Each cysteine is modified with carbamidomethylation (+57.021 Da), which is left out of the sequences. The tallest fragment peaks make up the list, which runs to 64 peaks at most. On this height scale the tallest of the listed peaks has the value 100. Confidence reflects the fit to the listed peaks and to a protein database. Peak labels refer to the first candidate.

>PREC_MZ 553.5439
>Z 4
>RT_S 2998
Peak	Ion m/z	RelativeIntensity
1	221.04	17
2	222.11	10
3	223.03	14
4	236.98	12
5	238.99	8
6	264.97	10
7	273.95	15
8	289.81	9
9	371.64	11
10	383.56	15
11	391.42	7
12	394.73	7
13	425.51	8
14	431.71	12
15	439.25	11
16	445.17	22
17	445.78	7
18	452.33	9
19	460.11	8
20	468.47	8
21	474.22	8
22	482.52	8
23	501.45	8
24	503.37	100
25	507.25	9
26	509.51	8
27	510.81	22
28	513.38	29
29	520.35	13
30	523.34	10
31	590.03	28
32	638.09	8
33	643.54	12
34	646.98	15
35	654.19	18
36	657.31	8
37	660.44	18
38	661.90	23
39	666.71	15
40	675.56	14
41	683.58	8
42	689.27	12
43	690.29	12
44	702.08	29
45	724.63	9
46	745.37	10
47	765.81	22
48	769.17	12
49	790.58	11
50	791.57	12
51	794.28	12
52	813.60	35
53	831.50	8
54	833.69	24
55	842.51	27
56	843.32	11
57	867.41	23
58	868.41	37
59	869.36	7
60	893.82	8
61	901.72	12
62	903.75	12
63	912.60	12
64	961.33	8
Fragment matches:
ion	m/z
y4+	445.17
y8++	460.11
b12++	646.98
y6-H2O+	657.31
y6+	675.56
b7+	724.63
b14++	769.17
y7+	790.58
y14++	794.28
b15++ or y15-H2O++	833.69
y15++	842.51
b17++	912.60
ID: SKSPKPVKPVEDEDETGLQK, 99%
Chemical formula: C95H159N25O35
Theoretical neutral mass: 2210.1430 Da
Precursor error: +1.6 ppm
Share of listed intensity explained: 18%
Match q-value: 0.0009
Protein match: Protocadherin 1 (PCDH1, A0AAA9SN71)
Observed mass: 2210.146 Da

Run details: Sample: Bos taurus. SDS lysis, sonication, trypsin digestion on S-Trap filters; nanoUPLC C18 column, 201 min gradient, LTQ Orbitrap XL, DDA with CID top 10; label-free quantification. Sample details: material: brain cortex; health: healthy; treatment: aged (16-24 years). Peptides were generated by digestion with trypsin. Peptide fragmentation: CID. The fragment scans are low resolution (about ±0.5 m/z).